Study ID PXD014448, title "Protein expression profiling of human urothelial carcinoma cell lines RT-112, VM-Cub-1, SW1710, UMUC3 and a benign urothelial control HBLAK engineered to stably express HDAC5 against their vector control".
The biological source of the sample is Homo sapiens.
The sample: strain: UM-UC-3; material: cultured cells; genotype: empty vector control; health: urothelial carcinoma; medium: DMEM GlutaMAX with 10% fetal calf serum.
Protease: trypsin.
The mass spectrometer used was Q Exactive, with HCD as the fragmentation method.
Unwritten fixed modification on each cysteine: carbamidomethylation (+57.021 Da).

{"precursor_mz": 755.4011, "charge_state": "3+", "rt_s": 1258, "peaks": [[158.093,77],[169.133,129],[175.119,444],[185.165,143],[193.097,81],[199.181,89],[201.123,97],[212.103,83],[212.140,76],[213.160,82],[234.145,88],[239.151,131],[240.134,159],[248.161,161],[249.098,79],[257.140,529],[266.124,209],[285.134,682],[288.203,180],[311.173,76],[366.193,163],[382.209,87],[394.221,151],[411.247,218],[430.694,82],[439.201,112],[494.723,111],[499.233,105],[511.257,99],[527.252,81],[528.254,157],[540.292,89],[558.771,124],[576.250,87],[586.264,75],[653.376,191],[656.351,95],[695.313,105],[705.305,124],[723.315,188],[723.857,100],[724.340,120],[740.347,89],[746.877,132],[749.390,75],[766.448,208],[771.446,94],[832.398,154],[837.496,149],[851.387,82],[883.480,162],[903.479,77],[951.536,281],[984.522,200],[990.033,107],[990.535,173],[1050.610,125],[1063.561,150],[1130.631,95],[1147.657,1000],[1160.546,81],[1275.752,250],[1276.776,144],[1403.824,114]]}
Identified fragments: 175.12 -> y1 +R | 411.25 -> y3 +HV | 540.29 -> y4 +E | 653.38 -> y5 +I | 766.45 -> y6 +I | 837.50 -> y7 +A | 951.54 -> y8 +N | 1050.61 -> y9 +V | 1147.66 -> y10 +P | 1275.75 -> y11 +K | 1403.82 -> y12 +Q | 990.03 -> y17++ | 1063.56 -> y18++ +F | 285.13 -> b2 +HF | 499.23 -> b4 +VD | 586.26 -> b5 +S | 723.32 -> b6 +H | 430.69 -> b7++ +H | 494.72 -> b8++ +Q | 558.77 -> b9++ +K | 158.09 -> y1-NH3 | 394.22 -> y3-NH3 | 1130.63 -> y10-NH3 | 366.19 -> b3-H2O | 705.31 -> b6-H2O | 257.14 -> a2 | 749.39 -> precursor-NH3+++ | 266.12 -> HQ internal | 311.17 -> PVN internal | 382.21 -> PVNA internal | 990.54 -> y17++ iso1
Ranked matches:
* HFVDSHHQKPVNAIIEHVR picked at isotope +1, probability 0.90
Mods: none
Elemental formula: C101H155N33O27
Theoretical neutral mass: 2262.1770 Da
Intensity explained: 63%
Bonds covered: 16 of 18
Neutral mass: 2263.181 Da (M+1 peak)
Order taken from the database: V3-D4, H17-V18